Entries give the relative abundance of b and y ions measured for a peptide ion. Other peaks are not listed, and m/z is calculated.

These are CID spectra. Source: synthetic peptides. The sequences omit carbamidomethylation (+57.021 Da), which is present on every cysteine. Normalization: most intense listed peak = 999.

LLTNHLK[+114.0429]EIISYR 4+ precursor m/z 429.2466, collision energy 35
175.119:80 "y1", 213.111:40 "y3(2+)", 227.175:130 "b2", 269.653:50 "y4(2+)", 326.195:10 "y5(2+)", 338.182:60 "y2", 346.708:10 "b6(2+)", 355.201:10 "b8(3+)"
390.716:30 "y6(2+)", 392.896:110 "b9(3+)", 425.214:230 "y3", 459.601:20 "b11(3+)", 467.777:10 "b7(2+)", 496.604:999 "y11(3+)", 511.785:40 "y7(2+)", 532.298:100 "b8(2+)"
534.298:280 "y12(3+)", 538.298:150 "y4", 579.325:70 "b5", 588.840:220 "b9(2+)", 636.857:20 "y9(2+)", 645.382:10 "b10(2+)", 651.382:10 "y5"

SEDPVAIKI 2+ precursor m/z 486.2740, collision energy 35
217.082:430 "b2", 260.197:460 "y2", 320.723:30 "y6(2+)", 332.109:450 "b3", 373.281:210 "y3", 378.237:120 "y7(2+)", 420.727:190 "b8(2+)", 429.162:190 "b4"
442.758:40 "y8(2+)", 444.318:220 "y4", 528.230:140 "b5", 543.386:20 "y5", 599.267:120 "b6", 640.439:629 "y6", 712.351:579 "b7", 755.466:999 "y7"
840.446:100 "b8", 884.509:10 "y8"

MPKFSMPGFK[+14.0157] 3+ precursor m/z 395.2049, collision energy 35
231.639:839 "y4(2+)", 297.159:30 "y5(2+)", 308.197:20 "y2", 357.195:20 "b3", 361.672:619 "b6(2+)", 365.218:150 "y3", 410.198:10 "b7(2+)", 462.271:989 "y4"
478.257:40 "y8(2+)", 526.784:999 "y9(2+)", 591.296:60 "b5", 593.312:10 "y5", 722.336:210 "b6", 827.412:20 "y7"